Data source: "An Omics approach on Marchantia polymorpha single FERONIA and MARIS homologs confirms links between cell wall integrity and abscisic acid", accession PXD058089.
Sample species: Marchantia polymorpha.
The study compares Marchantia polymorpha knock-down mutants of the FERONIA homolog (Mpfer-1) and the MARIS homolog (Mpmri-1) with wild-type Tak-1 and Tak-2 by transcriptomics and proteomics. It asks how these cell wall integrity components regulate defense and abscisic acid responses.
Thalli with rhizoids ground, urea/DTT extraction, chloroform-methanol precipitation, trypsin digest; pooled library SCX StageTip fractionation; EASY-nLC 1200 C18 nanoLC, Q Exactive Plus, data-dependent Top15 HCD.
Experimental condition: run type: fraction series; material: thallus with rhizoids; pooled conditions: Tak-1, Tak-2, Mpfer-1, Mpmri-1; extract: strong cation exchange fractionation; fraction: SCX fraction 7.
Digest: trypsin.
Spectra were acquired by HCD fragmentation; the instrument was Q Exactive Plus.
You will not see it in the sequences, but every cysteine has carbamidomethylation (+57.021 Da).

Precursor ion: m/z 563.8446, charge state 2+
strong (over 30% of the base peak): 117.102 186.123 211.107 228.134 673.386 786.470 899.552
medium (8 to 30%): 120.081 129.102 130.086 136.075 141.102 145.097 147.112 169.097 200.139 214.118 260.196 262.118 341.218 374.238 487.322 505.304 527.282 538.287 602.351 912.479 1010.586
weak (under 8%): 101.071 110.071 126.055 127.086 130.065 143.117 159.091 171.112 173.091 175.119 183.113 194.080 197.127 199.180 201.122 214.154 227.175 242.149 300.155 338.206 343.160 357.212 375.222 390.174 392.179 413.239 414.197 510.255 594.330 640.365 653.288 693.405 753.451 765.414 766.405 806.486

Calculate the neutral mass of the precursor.
Subtract 1.00728 from the m/z and multiply the result by 2: 1125.675 Da.

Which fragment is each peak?
imm Q at 101.071 | y1-H2O at 129.102 | y1-NH3 at 130.086 | y1 at 147.112 | internal LL-CO at 199.180 | a2 at 200.139 | b2-NH3 at 211.107 | internal QL-CO at 214.154 | internal LL at 227.175 | b2 at 228.134 | internal QL at 242.149 | y2 at 260.196 | internal LAD at 300.155 | b3 at 341.218 | internal DIN at 343.160 | y3-NH3 at 357.212 | y3 at 374.238 | internal LLAD at 413.239 | internal ADIN at 414.197 | y4 at 487.322 | y9-H2O^2+ at 505.304 | y5 at 602.351 | b6 at 640.365 | y6 at 673.386 | b7 at 753.451 | y7 at 786.470 | y8 at 899.552 | y9-NH3 at 1010.586

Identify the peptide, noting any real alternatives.
VQLLADINLK - secure, 99%
Likely interfering peptide: NVFNIYDLK, charge 2, m/z 563.30; its peaks: b2 at 214.118 | y3 at 375.222 | y4 at 538.287 | y6 at 765.414 | y7 at 912.479